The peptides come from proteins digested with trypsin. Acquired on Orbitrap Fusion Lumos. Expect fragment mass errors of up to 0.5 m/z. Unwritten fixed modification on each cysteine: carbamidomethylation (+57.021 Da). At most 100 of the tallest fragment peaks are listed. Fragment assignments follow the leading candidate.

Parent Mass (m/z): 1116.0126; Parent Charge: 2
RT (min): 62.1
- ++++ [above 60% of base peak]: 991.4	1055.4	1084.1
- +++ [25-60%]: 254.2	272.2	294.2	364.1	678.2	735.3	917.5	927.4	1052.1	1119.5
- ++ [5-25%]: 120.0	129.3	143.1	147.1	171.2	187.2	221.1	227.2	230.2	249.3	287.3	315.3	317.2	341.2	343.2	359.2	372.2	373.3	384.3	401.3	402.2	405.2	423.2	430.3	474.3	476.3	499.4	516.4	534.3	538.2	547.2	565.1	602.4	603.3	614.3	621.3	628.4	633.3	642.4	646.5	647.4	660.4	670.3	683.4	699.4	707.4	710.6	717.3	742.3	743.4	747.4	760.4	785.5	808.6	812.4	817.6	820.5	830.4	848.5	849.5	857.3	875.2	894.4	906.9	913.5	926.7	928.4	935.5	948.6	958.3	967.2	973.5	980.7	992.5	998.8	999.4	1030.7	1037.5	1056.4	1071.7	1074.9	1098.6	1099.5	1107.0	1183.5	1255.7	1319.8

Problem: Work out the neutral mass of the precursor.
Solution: 2230.011 Da, i.e. (m/z − 1.00728) × 2.

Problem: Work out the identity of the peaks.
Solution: 147.1: y1, 294.2: y2, 423.2: y3, 538.2: y4, 742.3: y6, 958.3: y8, 1055.4: y9, 1183.5: y10, 849.5: y16 2+, 980.7: y18 2+, 171.2: b2, 272.2: b3, 534.3: b5, 621.3: b6, 678.2: b7, 735.3: b8, 848.5: b9, 935.5: b10, 405.2: y3-H2O, 254.2: b3-H2O, 603.3: b6-H2O, 717.3: b8-H2O, 830.4: b9-H2O, 917.5: b10-H2O, 1255.7: b13-H2O, 143.1: a2, 707.4: a8, 820.5: a9, 1107.0: parent-H2O 2+, 120.0: immonium F, 743.4: y6 isotope, 1056.4: y9 isotope

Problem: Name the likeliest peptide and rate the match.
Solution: GLTFDSGGISIKPSEGM[+15.9949]DEM[+15.9949]K
Reliability: 0.99